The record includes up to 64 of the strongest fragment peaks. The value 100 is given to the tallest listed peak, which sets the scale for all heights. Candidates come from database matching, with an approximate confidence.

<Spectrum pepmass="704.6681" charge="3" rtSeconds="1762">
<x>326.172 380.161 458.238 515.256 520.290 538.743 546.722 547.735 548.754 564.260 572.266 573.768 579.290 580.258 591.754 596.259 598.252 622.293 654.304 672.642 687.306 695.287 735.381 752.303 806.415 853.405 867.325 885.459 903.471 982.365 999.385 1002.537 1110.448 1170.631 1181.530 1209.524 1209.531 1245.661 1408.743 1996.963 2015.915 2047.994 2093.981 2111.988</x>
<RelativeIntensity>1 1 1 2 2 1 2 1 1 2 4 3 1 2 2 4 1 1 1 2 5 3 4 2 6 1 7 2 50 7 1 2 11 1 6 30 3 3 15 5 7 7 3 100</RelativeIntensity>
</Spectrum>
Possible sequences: {"DM[+15.9949]RFEGDDKVPASQLMTR": "99%"}
Mods: oxidation on M2 | Elemental formula: C87H142N26O31S2 | Theoretical neutral mass: 2110.9776 Da | Share of listed intensity explained: 78% | Bond coverage: 11 of 17 | Neutral mass: 2110.982 Da | Order not shown by the fragments: M2-E5, S13-Q14, M16-R18
Matched peaks: y4 = 520.290 | y6 = 735.381 | y7 = 806.415 | y8 = 903.471 | y9 = 1002.537 | y11 = 1245.661 | y17 = 1996.963 | b5 = 695.287 | b6 = 752.303 | b7 = 867.325 | b8 = 982.365 | b9 = 1110.448 | b10 = 1209.524 | b15++ = 853.405 | y8-H2O = 885.459 | b9-H2O++ = 546.722 | b10-H2O++ = 596.259 | a10 = 1181.530 | parent = 2111.988 | int M[+15.9949]RFE = 580.258
Probably co-isolated: TKPHDPLYEPHLDGQDGDLDGGPGER [z=4] - y4 = 458.238 | y5 = 515.256 | b5 = 579.290 | y7 = 687.306 | b18 = 2015.915

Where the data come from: In terms of species, the sample is from Caulobacter vibrioides NA1000. Sample details: strain: NA1000; material: whole cells. The peptides come from proteins digested with trypsin. The experiment used timsTOF Pro as its mass spectrometer.